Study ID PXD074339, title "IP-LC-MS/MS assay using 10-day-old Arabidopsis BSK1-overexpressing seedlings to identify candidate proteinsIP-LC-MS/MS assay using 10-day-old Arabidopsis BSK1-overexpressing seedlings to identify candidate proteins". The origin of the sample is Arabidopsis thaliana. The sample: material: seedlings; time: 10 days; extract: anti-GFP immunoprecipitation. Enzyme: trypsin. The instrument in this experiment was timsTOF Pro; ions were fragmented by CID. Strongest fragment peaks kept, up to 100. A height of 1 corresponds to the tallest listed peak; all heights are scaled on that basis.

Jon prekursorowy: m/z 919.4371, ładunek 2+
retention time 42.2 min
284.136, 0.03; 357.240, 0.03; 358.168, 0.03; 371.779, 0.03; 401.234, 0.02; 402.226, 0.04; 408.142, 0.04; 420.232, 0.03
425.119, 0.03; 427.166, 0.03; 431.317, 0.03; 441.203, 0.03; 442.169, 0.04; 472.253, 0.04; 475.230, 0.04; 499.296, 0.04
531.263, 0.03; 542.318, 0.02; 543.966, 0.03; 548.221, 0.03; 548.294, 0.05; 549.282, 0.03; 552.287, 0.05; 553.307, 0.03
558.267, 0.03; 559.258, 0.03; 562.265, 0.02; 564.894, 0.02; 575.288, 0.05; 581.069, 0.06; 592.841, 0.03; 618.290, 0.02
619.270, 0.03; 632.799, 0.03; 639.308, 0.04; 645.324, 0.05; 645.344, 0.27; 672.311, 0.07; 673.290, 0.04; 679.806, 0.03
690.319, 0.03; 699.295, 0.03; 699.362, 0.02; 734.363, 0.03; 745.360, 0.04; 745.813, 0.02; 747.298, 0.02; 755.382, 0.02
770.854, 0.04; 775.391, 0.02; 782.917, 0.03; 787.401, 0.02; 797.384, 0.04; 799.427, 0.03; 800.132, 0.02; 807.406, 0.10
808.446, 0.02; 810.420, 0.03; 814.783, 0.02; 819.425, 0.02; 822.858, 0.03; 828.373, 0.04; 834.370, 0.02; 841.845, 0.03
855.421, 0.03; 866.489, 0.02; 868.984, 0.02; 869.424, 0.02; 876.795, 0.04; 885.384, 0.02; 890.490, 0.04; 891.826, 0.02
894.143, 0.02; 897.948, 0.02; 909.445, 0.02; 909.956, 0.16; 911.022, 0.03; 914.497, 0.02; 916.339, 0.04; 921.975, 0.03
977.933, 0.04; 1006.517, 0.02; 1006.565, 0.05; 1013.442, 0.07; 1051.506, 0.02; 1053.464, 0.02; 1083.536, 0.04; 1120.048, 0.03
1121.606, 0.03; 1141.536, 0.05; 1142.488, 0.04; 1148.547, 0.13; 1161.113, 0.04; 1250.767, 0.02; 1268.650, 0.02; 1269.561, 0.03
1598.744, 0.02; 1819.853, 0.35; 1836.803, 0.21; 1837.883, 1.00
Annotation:
y5: 645.344
y9: 1148.547
b6-H2O: 672.311
b9-NH3: 1013.442
b5: 575.288
y4: 548.294
b6-NH3: 673.290
b5-NH3: 558.267
y14 2+: 855.421
y4-NH3: 531.263
y3: 420.232
b6: 690.319
y8: 1051.506
Putative IDs:
1) QLGFEDPNEYPQLC[Carbamidomethyl]K	0.90
PTMs: carbamidomethylation on C14; Elemental formula: C81H120N20O27S; Theoretical neutral mass: 1836.8352 Da; Mass error: +13.3 ppm; Intensity explained: 17%; Backbone bonds with an ion: 7 of 14; Observed mass: 1836.860 Da; Order taken from the database: L2-E5, N8-Y10, L13-K15